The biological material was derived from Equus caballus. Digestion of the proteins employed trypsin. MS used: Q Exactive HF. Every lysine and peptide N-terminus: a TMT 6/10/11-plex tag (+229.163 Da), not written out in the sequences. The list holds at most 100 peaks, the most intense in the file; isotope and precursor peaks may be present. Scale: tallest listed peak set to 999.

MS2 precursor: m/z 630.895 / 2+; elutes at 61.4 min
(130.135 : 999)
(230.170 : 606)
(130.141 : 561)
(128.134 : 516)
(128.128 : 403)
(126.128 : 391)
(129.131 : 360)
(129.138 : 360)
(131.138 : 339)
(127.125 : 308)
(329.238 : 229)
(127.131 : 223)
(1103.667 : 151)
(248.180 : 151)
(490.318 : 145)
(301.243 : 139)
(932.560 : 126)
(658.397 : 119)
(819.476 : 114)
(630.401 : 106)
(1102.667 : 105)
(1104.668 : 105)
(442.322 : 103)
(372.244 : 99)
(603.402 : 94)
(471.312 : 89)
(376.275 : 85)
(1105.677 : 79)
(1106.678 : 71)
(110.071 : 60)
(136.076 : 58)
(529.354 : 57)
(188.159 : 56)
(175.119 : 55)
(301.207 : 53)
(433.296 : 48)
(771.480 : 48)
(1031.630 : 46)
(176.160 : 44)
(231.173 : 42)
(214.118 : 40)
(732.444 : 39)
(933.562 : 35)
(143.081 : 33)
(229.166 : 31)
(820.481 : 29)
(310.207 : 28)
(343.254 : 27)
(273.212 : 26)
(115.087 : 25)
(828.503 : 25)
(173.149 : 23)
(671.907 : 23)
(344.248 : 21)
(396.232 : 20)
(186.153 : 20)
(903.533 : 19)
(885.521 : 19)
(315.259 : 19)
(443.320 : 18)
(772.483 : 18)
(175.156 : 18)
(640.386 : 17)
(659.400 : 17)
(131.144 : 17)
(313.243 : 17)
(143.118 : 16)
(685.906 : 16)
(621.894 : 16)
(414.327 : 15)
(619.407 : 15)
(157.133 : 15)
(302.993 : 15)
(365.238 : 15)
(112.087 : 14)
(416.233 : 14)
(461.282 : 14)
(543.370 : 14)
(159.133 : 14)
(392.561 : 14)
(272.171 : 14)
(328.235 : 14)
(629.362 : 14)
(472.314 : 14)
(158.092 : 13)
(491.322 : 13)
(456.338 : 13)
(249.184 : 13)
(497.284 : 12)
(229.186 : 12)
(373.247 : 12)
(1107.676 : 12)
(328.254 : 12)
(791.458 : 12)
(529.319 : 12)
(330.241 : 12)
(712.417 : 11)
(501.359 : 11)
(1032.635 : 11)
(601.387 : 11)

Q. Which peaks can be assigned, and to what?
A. [(130.14, "reporter"), (230.17, "tag ion"), (130.14, "reporter"), (128.13, "reporter"), (128.13, "reporter"), (126.13, "reporter"), (129.13, "reporter"), (129.14, "reporter"), (131.14, "reporter"), (127.13, "reporter"), (329.24, "b(1)"), (127.13, "reporter"), (490.32, "y(3)"), (301.24, "a(1)"), (932.56, "y(7)"), (658.40, "b(4)"), (819.48, "y(6)"), (630.40, "a(4)"), (442.32, "b(2)"), (603.40, "y(4)"), (376.28, "y(1)"), (529.35, "b(3)"), (433.30, "y(2)"), (771.48, "b(5)"), (231.17, "tag ion isotope"), (732.44, "y(5)"), (933.56, "y(7) isotope"), (820.48, "y(6) isotope"), (828.50, "b(6)"), (885.52, "b(7)"), (772.48, "b(5) isotope"), (640.39, "b(4)-H2O"), (659.40, "b(4) isotope"), (131.14, "reporter"), (621.89, "precursor-H2O++"), (414.33, "a(2)"), (491.32, "y(3) isotope"), (330.24, "b(1) isotope"), (501.36, "a(3)")]

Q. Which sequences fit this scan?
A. VLSELGGK (confidence 99%)

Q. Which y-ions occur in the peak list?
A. y1, y2, y3, y4, y5, y6 and y7.

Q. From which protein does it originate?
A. Isoleucine--tRNA ligase, mitochondrial (IARS2, A0A3Q2I7V9), residues 164 to 171.

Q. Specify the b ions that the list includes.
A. b1, b2, b3, b4, b5, b6 and b7.